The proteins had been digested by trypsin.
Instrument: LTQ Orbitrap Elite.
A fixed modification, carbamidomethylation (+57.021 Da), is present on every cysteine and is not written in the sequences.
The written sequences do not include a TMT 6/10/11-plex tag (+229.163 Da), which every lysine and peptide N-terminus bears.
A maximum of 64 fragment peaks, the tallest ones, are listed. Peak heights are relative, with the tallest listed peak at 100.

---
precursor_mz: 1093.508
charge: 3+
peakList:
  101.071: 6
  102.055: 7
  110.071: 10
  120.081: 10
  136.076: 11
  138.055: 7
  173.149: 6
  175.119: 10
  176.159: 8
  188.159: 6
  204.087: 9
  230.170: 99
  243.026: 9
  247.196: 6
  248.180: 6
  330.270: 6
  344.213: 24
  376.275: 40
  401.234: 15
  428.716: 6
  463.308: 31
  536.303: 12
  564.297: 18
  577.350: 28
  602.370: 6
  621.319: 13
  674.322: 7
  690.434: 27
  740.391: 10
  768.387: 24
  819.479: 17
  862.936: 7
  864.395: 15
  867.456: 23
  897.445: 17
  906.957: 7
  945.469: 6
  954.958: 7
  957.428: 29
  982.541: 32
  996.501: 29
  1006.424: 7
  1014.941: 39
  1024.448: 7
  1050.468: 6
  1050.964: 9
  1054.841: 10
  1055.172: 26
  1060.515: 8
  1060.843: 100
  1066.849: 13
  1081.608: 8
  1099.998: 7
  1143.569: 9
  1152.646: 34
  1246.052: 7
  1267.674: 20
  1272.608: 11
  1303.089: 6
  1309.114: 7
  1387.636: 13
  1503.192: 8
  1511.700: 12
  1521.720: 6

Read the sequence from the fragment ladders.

Neutral precursor mass: 3277.502 Da, from m/z 1093.508 at charge 3+.

In the y series, reading runs from the C-terminus and begins at water plus a proton (19.018):
y1 376.275: +357.257 = K(+229.16)
y2 463.308: +87.033 = S
y3 577.350: +114.042 = N
y4 690.434: +113.084 = L/I
y5 819.479: +129.045 = E
y6 982.541: +163.062 = Y
y7 1081.608: +99.067 = V
y8 1152.646: +71.038 = A
y9 1267.674: +115.028 = D
The gap from the last y ion to the whole peptide (MH+) is 2010.84, which corresponds to a stretch that the mass alone does not identify

b-ion ladder, read starting at the N-terminus, from a single proton (1.007):
b1 344.213: +343.206 = N with the terminal +229.16
b2 401.234: +57.021 = G
b3 564.297: +163.063 = Y
b4 621.319: +57.022 = G
b5 768.387: +147.068 = F
b6 867.456: +99.069 = V
b7 996.501: +129.045 = E
b8 1143.569: +147.068 = F
b9 1272.608: +129.039 = E
b10 1387.636: +115.028 = D

Between the cleavages of b 1387.636 and y 1267.674, by the precursor mass: 624.21 = a stretch that the mass alone does not identify

Combined: NGYGFVEFED[624.21 Da]DAVYELNSK. These steps give only the mass of each gap. Mass does not tell L from I, so L stands for either.

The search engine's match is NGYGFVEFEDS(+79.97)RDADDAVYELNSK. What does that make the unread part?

Gap 624.21 -> S(+79.97)RDAD (624.190)
Whole peptide: calculated 3277.486 Da, measured 3277.502.

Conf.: firm
Matched peaks: 102.055 = E immonium | 120.081 = F immonium | 136.076 = Y immonium | 230.170 = whole tag | 344.213 = b1 | 376.275 = y1 | 401.234 = b2 | 463.308 = y2 | 536.303 = a3 | 564.297 = b3 | 577.350 = y3 | 621.319 = b4 | 690.434 = y4 | 740.391 = a5 | 768.387 = b5 | 819.479 = y5 | 862.936 = y13^2 | 864.395 = b13-H3PO4^2 | 867.456 = b6 | 897.445 = y14-H3PO4^2 | 954.958 = y15-H3PO4^2 | 957.428 = b15-H3PO4^2 | 982.541 = y6 | 996.501 = b7 | 1006.424 = b15^2 | 1014.941 = b16-H3PO4^2 | 1050.468 = b17-H3PO4^2 | 1050.964 = b17-H3PO4^2 13C | 1060.843 = precursor-H3PO4^3 | 1081.608 = y7 | 1099.998 = b18-H3PO4^2 | 1143.569 = b8 | 1152.646 = y8 | 1246.052 = b20-H3PO4^2 | 1267.674 = y9 | 1272.608 = b9 | 1309.114 = y21-H3PO4^2 | 1387.636 = b10